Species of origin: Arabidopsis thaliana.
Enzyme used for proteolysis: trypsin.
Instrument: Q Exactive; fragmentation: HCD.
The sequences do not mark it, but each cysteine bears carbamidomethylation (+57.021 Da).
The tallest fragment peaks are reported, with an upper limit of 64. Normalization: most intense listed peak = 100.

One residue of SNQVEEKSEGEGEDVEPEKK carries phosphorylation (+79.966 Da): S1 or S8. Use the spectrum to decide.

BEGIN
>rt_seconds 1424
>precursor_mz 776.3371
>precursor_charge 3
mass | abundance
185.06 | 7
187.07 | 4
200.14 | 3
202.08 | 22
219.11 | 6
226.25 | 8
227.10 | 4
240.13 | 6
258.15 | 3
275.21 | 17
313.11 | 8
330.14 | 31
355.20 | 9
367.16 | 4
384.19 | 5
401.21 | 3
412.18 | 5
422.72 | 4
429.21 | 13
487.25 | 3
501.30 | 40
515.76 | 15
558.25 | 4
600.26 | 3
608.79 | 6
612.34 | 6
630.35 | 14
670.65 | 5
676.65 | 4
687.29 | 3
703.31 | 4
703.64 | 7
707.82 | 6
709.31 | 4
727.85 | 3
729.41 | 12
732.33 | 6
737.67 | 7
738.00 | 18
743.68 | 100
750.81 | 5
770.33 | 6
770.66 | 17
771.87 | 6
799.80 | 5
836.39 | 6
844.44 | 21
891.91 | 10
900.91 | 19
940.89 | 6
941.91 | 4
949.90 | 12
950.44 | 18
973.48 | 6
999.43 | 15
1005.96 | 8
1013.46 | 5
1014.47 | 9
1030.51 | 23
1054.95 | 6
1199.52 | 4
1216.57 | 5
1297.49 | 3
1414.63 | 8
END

ion(s): b2 at 202.08, b3 at 330.14 and y17²⁺ at 999.43 | fits: S8 | does not fit: S1. Position of the modification: S8. Written out: SNQVEEKS(ph)EGEGEDVEPEKK.

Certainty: 0.99
Marked peaks: 275.21 is y2; 501.30 is y4; 630.35 is y5; 729.41 is y6; 844.44 is y7; 422.72 is y7²⁺; 973.48 is y8; 487.25 is y8²⁺; 1030.51 is y9; 515.76 is y9²⁺; 1216.57 is y11; 608.79 is y11²⁺; 949.90 is y16²⁺; 999.43 is y17²⁺; 709.31 is y18³⁺; 202.08 is b2; 330.14 is b3; 429.21 is b4; 558.25 is b5; 687.29 is b6; 1297.49 is b11; 799.80 is b14²⁺; 612.34 is y5-H2O; 1414.63 is y13-H3PO4; 707.82 is y13-H3PO4²⁺; 771.87 is y14-H3PO4²⁺; 836.39 is y15-H3PO4²⁺; 900.91 is y16-H3PO4²⁺; 940.89 is y16-H2O²⁺; 950.44 is y17-H3PO4²⁺; 1014.47 is y18-H3PO4²⁺; 1054.95 is y18-NH3²⁺; 185.06 is b2-NH3; 313.11 is b3-NH3; 412.18 is b4-NH3; 1013.46 is b9-H3PO4; 1199.52 is b11-H3PO4; 600.26 is b11-H3PO4²⁺; 750.81 is b14-H3PO4²⁺; 401.21 is a4; 743.68 is parent-H3PO4³⁺; 770.33 is parent-H2O³⁺; 770.66 is parent-NH3³⁺; 187.07 is internal EG; 227.10 is internal EP; 240.13 is internal EK-H2O; 258.15 is internal EK; 355.20 is internal PEK